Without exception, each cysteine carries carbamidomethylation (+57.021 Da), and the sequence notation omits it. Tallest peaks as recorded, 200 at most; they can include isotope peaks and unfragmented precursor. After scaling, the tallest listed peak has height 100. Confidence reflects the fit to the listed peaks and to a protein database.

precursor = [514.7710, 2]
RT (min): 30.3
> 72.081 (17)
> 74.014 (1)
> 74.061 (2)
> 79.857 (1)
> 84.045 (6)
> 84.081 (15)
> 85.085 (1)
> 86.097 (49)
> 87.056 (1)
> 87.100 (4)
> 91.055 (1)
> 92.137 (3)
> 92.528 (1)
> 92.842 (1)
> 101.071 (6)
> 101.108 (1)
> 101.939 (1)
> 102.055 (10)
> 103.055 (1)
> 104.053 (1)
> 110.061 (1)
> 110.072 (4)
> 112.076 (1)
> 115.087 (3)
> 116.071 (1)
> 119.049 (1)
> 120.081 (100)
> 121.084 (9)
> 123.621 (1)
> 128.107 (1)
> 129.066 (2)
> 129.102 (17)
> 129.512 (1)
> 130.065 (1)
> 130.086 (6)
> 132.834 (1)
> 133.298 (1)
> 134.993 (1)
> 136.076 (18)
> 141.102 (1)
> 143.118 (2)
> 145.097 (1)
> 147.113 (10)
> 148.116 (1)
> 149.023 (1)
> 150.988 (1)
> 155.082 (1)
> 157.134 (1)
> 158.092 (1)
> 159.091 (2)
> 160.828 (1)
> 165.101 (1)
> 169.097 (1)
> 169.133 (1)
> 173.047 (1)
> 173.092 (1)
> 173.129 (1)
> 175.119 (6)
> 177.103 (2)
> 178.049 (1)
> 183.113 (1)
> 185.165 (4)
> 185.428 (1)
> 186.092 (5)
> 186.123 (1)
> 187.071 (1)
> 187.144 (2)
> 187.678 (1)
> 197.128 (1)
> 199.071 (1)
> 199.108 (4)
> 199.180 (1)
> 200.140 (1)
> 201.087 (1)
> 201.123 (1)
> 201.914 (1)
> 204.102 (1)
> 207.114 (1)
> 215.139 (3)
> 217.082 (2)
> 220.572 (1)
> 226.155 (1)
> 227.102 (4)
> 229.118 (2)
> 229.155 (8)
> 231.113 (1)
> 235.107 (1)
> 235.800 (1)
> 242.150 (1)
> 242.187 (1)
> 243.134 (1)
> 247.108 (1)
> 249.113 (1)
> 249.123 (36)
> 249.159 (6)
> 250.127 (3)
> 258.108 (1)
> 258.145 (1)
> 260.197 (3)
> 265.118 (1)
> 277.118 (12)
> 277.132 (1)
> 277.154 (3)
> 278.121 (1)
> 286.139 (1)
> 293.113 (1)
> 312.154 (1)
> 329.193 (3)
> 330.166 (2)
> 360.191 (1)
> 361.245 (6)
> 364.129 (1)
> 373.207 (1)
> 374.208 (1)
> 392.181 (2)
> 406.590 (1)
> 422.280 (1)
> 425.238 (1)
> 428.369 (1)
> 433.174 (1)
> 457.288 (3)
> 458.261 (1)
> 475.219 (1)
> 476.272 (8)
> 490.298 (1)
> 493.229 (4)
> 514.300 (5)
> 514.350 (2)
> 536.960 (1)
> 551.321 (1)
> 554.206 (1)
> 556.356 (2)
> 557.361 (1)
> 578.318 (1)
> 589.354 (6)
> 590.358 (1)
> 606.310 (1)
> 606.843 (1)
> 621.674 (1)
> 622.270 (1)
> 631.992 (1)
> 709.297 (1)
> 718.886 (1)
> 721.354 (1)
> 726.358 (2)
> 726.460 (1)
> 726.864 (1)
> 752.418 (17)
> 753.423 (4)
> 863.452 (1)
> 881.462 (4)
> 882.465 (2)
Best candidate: FEYIDTLK
Match confidence: secure, 99%
Precursor mass error: +4.7 ppm | Intensity explained: 72% | Bonds covered: 7 of 7 | Protein: DUF2225 domain-containing protein (RIL182_02824, C7GGI5) | Residues: 83-90 | Observed mass: 1027.527 Da | Residues the ladder does not order: none
Explained peaks:
  74.061 immonium T
  84.045 immonium E-H2O
  84.081 immonium K-NH3
  85.085 immonium K-NH3 13C
  86.097 immonium L/I
  87.100 immonium L/I 13C
  101.108 immonium K
  102.055 immonium E
  120.081 immonium F
  121.084 immonium F 13C
  129.102 y1-H2O
  130.086 y1-NH3
  136.076 immonium Y
  147.113 y1
  148.116 y1 13C
  187.144 int(TL-CO)
  197.128 int(TL-H2O)
  199.071 int(DT-H2O)
  201.123 int(ID-CO)
  215.139 int(TL)
  217.082 int(DT)
  229.118 int(ID)
  242.187 y2-H2O
  249.123 a2
  249.159 int(YI-CO)
  250.127 a2 13C
  260.197 y2
  265.118 int(EY-CO)
  277.118 b2
  277.154 int(YI)
  278.121 b2 13C
  293.113 int(EY)
  312.154 int(IDT-H2O)
  330.166 int(IDT)
  361.245 y3
  392.181 int(YID)
  458.261 y4-H2O
  476.272 y4
  493.229 int(YIDT)
  589.354 y5
  590.358 y5 13C
  752.418 y6
  753.423 y6 13C
  863.452 y7-H2O
  881.462 y7
  882.465 y7 13C

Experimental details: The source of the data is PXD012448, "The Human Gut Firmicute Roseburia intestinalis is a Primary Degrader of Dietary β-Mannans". Sample: Roseburia intestinalis L1-82. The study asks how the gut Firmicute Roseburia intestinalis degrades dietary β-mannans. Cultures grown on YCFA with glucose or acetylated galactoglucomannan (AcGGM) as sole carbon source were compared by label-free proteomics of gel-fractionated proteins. Protease: trypsin. MS instrument: Q Exactive | fragmentation: HCD.